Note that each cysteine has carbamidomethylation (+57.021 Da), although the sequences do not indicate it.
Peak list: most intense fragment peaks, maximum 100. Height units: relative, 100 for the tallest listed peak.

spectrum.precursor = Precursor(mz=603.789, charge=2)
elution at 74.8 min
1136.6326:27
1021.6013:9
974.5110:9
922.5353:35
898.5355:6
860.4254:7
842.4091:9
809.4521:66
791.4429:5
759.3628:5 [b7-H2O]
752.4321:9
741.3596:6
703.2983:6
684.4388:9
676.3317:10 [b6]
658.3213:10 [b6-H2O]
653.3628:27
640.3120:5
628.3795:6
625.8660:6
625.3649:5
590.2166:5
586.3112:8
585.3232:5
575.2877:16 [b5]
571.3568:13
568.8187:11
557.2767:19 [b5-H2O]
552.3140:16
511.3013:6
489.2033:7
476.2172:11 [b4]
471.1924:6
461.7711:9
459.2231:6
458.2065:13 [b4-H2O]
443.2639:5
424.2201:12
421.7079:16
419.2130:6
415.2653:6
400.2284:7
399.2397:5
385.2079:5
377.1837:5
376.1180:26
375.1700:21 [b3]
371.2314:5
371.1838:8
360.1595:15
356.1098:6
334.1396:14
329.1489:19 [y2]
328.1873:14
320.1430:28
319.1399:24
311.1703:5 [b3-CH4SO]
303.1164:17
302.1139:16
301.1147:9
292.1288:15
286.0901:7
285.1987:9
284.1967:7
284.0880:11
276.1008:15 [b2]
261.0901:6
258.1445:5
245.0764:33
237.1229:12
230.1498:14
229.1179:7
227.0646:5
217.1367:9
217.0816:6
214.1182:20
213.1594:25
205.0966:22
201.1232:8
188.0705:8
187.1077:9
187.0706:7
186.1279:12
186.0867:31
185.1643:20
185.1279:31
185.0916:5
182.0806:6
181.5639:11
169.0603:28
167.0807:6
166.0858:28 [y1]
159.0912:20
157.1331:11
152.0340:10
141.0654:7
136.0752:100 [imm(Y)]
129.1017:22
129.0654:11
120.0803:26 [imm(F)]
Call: M[+15.9949]QVTVTTTYF 99%
Modifications: oxidation on M1
Calculated mass: 1205.5638 Da
Share of listed intensity explained: 22%
Bond coverage: 7 of 9
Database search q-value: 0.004
Protein match: Transmembrane protein 106B (TMEM106B, Q9NUM4)
Precursor neutral mass: 1205.563 Da
Order taken from the database: M1-Q2

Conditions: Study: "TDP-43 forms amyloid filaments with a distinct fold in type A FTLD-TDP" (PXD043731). Organism(s): Homo sapiens. The protein sample was treated with chymotrypsin for digestion. Fragmentation by HCD; spectra measured on Orbitrap Eclipse.